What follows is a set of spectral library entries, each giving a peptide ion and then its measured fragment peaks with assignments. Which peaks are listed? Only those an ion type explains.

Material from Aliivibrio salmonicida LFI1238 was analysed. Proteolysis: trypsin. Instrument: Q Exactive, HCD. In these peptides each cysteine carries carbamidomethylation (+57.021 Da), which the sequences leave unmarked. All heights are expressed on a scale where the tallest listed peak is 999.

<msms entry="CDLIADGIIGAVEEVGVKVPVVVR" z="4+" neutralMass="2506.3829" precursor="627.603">
<productMz>175.119 187.071 197.128 199.180 201.123 227.175 228.134 229.118 241.082 242.150 244.093 259.092 274.187 276.065 285.191 286.139 296.197 300.155 340.150 342.202 357.177 358.160 361.153 373.255 384.260 389.148 395.265 413.239 415.184 429.195 474.237 502.233 526.353 552.351 569.377 573.270 581.868 590.874 646.389 655.395 668.445 670.285 688.295 704.929 717.323 727.306 740.448 745.318 768.958 796.539 825.500 830.407 840.391 858.401 895.608 952.629 1051.698 1180.741 1309.786</productMz>
<rel>208 63 92 75 164 41 135 203 38 123 50 113 47 300 52 66 70 76 54 73 170 150 52 60 66 505 42 46 43 41 56 144 185 47 715 80 42 139 55 319 328 84 38 232 81 104 182 382 999 529 264 93 71 222 145 844 238 148 125</rel>
<ion>"y1" "int. AD" "int. VP" "int. LI-CO" "int. DL-CO" "int. LI" "int. GAV" "int. DL" "int. EE-H2O" "int. IGA" "int. ADG" "int. EE" "y2" "b2" "y5^2" "int. DGI" "int. VPV" "int. IAD" "int. VEE-H2O" "int. DLI" "int. IADG" "int. VEE" "a3" "y3" "int. VGVK" "b3" "int. VPVV" "int. DLIA" "int. EEVG" "int. AVEE" "a4" "b4" "y10^2" "y5-NH3" "y5" "b5" "y11-H2O^2" "y11^2" "y12-H2O^2" "y12^2" "y6" "b6-H2O" "b6" "y13^2" "a7" "b7-H2O" "y14^2" "b7" "y15^2" "y7" "y16^2" "a8" "b8-H2O" "b8" "y8" "y9" "y10" "y11" "y12"</ion>
</msms>
Confidence in the match: confident

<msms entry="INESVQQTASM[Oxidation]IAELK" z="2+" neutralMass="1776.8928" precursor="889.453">
<productMz>129.102 130.086 147.113 159.113 187.108 199.071 200.139 201.087 211.108 216.098 217.082 226.082 228.134 242.186 244.093 257.124 260.197 313.114 314.171 315.166 329.182 331.125 339.167 340.147 356.194 357.177 371.229 389.239 419.195 426.198 427.179 430.192 444.208 460.277 515.283 525.267 543.277 573.361 609.315 656.398 720.395 743.430 807.427 814.467 878.466 915.514 979.512 1043.574 1089.563 1090.546 1107.571 1171.631 1217.618 1218.604 1235.631 1270.699 1334.697 1357.733 1421.731</productMz>
<rel>249 139 255 64 87 110 105 60 235 98 62 174 999 70 630 120 446 503 80 91 50 252 77 110 60 435 177 194 59 384 176 84 237 409 53 130 81 125 101 56 86 137 272 199 280 284 404 167 63 161 302 208 79 258 313 97 98 74 80</rel>
<ion>"y1-H2O" "y1-NH3" "y1" "int. SV-CO" "int. SV" "int. ES-H2O" "a2" "int. AE" "b2-NH3" "int. NE-CO" "int. ES" "int. NE-H2O" "b2" "y2-H2O" "int. NE" "int. QQ" "y2" "int. NES-H2O" "int. IAE" "int. SVQ" "a3" "int. NES" "b3-H2O" "b3-NH3" "int. VQQ" "b3" "y3-H2O" "y3" "int. ASM[Oxidation]I" "b4-H2O" "b4-NH3" "int. NESV" "b4" "y4" "a5" "b5-H2O" "b5" "y5" "y11-H2O^2" "y6-CH4SO" "y6" "y7-CH4SO" "y7" "y8-CH4SO" "y8" "y9-CH4SO" "y9" "y10-CH4SO" "y10-H2O" "y10-NH3" "y10" "y11-CH4SO" "y11-H2O" "y11-NH3" "y11" "y12-CH4SO" "y12" "y13-CH4SO" "y13"</ion>
</msms>
Confidence in the match: confident

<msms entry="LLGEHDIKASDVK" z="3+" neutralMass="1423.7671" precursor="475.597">
<productMz>102.055 110.072 129.102 130.086 141.066 143.118 147.113 159.077 171.113 181.108 187.071 199.180 227.175 228.170 229.154 242.186 246.181 249.098 253.093 256.093 267.109 274.103 306.119 324.130 361.207 366.177 382.136 402.199 437.213 439.157 448.240 497.769 498.272 501.267 506.775 519.277 571.295 590.303 599.806 637.330 647.374 656.348 665.325 760.456 778.406 875.483 1012.542</productMz>
<rel>30 359 999 325 30 34 622 41 37 20 27 883 154 101 26 24 823 19 183 28 23 41 57 105 21 53 22 46 29 227 33 17 19 46 227 132 21 22 312 18 94 210 114 56 21 97 18</rel>
<ion>"imm(E)" "imm(H)" "y1-H2O" "y1-NH3" "int. AS-H2O" "int. LG-CO" "y1" "int. AS" "int. LG" "y3^2" "int. GE" "a2" "b2" "y2-H2O" "y2-NH3" "int. IK" "y2" "int. EH-H2O" "int. HD" "int. ASD-H2O" "int. EH" "int. ASD" "int. GEH-H2O" "int. GEH" "y3" "int. HDI" "int. EHD" "int. KASD" "int. LGEH" "int. GEHD" "y4" "y9-H2O^2" "y9-H2O^2 13C" "y5-H2O" "y9^2" "y5" "y10^2" "b11^2" "y11^2" "a6" "y6" "y12^2" "b6" "y7" "b7" "y8" "y9"</ion>
</msms>
Confidence in the match: confident